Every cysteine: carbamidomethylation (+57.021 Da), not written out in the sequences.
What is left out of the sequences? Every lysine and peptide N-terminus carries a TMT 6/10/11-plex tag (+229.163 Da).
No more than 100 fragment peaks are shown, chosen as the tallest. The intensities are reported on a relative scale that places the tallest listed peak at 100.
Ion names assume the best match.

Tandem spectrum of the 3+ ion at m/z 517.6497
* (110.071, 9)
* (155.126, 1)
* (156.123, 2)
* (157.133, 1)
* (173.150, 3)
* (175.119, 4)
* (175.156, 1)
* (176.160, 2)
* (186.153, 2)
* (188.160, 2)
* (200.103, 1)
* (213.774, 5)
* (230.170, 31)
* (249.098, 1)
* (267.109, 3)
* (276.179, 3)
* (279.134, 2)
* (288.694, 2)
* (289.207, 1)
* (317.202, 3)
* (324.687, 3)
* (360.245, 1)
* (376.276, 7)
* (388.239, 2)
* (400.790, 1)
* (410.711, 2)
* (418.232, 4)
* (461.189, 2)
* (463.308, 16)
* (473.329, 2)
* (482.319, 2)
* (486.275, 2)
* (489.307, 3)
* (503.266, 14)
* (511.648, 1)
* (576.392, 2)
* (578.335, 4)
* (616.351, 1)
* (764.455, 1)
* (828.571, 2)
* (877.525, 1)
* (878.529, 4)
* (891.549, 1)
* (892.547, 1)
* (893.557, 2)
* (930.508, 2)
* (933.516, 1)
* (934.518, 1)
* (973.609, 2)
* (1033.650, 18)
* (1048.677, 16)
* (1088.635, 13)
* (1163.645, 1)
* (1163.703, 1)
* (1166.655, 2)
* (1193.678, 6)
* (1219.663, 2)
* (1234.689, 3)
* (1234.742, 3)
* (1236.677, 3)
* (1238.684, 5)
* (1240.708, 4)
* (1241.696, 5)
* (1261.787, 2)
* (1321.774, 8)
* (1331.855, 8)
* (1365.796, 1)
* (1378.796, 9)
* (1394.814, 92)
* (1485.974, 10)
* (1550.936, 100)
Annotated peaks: y1 = 376.276; y2 = 463.308; y3 = 578.335; y5 = 1048.677; y6 = 1163.703; y7 = 1234.742; b1 = 317.202; b2 = 388.239; b3 = 503.266; b4 = 616.351; b5 = 973.609; b6 = 1088.635; a1 = 289.207; a2 = 360.245; parent-H2O^3 = 511.648; parent = 1550.936; intact tag = 230.170
Interpretation: SADIKDSK
Reliability: 0.99
Could also be: -
PTMs: only the fixed ones
Elemental formula: C59[13C]12H122N13[15N]3O21
Monoisotopic mass: 1549.9284 Da
Mass error: -0.7 ppm
Intensity explained: 45%
Cleavages seen: 7 of 7
Protein: Plastin-3 (PLS3, P13797)
Measured neutral mass: 1549.927 Da
Termini: one end was not made by the enzyme
Order not fixed by the main ion series: none

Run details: The sample comes from Homo sapiens. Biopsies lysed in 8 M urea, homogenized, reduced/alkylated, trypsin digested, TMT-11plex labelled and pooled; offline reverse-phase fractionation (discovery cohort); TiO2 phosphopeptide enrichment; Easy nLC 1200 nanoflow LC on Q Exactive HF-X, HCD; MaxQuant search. The sample: material: esophageal biopsy; multiplexed: Barrett's esophagus, paired adjacent normal and non-Barrett's control biopsies. Enzyme: trypsin. Source instrument: Q Exactive HF-X. Note that fragments of known charge are reported as if singly charged.